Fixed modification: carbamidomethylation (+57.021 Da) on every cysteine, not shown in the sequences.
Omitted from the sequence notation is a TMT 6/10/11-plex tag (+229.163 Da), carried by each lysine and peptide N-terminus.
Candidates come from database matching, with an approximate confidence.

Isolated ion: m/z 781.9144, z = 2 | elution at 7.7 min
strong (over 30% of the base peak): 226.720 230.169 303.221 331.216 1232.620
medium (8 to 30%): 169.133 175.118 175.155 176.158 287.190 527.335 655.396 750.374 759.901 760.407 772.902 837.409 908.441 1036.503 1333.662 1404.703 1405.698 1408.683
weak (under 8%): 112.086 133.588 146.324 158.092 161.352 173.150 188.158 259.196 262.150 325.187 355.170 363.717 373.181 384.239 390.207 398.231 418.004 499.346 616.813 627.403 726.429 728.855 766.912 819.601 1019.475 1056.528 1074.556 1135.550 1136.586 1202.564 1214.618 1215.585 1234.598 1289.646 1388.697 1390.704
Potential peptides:
  TPVQASSSSVQSR (prob. 99%)
Error: -7.7 ppm
Intensity explained: 63%
Backbone bonds with an ion: 10 of 12
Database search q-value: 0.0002
Peaks accounted for:
  1232.620 y12
  230.169 cleaved tag
  331.216 b1
  303.221 a1
  1036.503 y10
  908.441 y9
  837.409 y8
  175.118 y1
  772.902 p-H2O^2
  655.396 b4
  527.335 b3
  750.374 y7
  158.092 y1-NH3
  1074.556 b9
  1214.618 y12-H2O
  373.181 y3-NH3
  325.187 int. PVQ
  1388.697 b12
  726.429 b5
  1215.585 y12-NH3
  1019.475 y10-NH3
  1135.550 y11
  499.346 a3
  616.813 y12^2
  390.207 y3
  627.403 a4
  262.150 y2
  112.086 imm(R-NH3)

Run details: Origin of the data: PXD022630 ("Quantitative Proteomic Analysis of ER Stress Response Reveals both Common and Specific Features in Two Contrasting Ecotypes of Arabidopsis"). The analysed material came from Arabidopsis thaliana. The sample: material: whole seedlings. Digestion: trypsin. The mass spectrometer used was Q Exactive, with HCD as the fragmentation method.